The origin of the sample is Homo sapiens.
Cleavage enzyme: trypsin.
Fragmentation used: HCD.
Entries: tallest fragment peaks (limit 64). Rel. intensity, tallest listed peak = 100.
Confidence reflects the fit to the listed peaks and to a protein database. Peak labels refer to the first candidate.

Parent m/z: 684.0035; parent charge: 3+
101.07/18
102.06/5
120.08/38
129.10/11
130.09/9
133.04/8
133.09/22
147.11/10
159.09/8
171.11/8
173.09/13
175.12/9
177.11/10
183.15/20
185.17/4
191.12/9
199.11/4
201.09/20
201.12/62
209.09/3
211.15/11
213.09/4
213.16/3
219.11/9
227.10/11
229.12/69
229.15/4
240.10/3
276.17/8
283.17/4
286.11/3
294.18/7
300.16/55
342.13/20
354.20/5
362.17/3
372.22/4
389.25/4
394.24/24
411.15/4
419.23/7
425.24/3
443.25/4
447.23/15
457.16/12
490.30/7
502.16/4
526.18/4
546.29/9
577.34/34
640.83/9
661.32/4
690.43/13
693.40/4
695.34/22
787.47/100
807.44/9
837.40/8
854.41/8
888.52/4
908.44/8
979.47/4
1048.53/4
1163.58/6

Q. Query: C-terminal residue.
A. It is arginine (R).

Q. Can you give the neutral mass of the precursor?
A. 2048.989 Da [(m/z − 1.00728) × 3].

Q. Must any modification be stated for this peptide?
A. Yes. Present: carbamidomethylation on C10.

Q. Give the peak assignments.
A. y1 +R (175.12); y2 +T (276.17); y3 +I (389.25); y4 +T (490.30); y5 +S (577.34); y6 +L (690.43); y7 +P (787.47); y7^2 (394.24); y8 +T (888.52); y10 +DC[Carbamidomethyl] (1163.58); y12^2 +PE (695.34); b2 +DL (229.12); b3 +A (300.16); b4 +F (447.23); b5 +V (546.29); b6 +D (661.32); a2 (201.12); a4 (419.23); int. TP-CO (171.11); int. PL-CO (183.15); int. AF-CO (191.12); int. TP (199.11); int. PE-H2O (209.09); int. PL (211.15); int. DP (213.09); int. AF (219.11); int. PE (227.10); int. DPE (342.13); int. FVD (362.17); int. DPED (457.16); int. PEDC[Carbamidomethyl] (502.16); Imm-E (102.06); Imm-F (120.08); Imm-C(cam) (133.04)

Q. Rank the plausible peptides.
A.
1. DLAFVDPEDC[Carbamidomethyl]TPLSTITR (confidence 99%)